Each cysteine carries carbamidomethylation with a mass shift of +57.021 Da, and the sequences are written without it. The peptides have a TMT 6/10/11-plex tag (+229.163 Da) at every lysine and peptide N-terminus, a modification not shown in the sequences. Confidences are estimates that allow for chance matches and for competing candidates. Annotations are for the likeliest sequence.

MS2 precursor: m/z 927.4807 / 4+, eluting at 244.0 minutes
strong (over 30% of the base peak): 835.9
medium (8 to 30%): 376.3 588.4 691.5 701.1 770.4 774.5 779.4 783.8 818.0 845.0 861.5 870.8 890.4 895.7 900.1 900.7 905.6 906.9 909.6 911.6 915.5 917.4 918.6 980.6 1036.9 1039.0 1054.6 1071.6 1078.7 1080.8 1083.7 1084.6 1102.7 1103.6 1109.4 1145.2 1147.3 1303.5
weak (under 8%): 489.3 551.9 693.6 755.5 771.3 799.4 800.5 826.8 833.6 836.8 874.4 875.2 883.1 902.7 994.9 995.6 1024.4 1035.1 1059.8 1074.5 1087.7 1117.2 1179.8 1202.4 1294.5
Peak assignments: 376.3 = y1, 489.3 = y2, 701.1 = y10^2, 774.5 = y11^2, 818.0 = y12^2, 1303.5 = y20^2, 691.5 = b4, 1102.7 = b8, 906.9 = b14^2, 980.6 = b15^2, 1036.9 = b16^2, 1080.8 = b17^2, 770.4 = b5-H2O, 1084.6 = b8-H2O, 1071.6 = b17-H2O^2, 1145.2 = b18-H2O^2, 771.3 = b5-H2O isotope
Likeliest peptide: TLSCPANEPQIEQDFISFPSINLQQMLK (fairly high, 90%)
Mods: only the fixed ones | Precursor error: -5.8 ppm | Backbone bonds with an ion: 9 of 27 | From protein: Protein O-glucosyltransferase 3 (Poglut3, Q566E5) | Residues: 154-181

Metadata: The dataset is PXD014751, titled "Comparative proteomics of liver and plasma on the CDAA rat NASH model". Species: Rattus norvegicus. The sample: strain: Han Wistar (RjHan:WI); time: 12 weeks on diet; diet: CDAA and CSAA animals mixed in one TMT plex. Digestion was done with trypsin. For these measurements the instrument was Orbitrap Fusion Lumos and fragmentation was done by CID. Fragment tolerance: 0.5 m/z.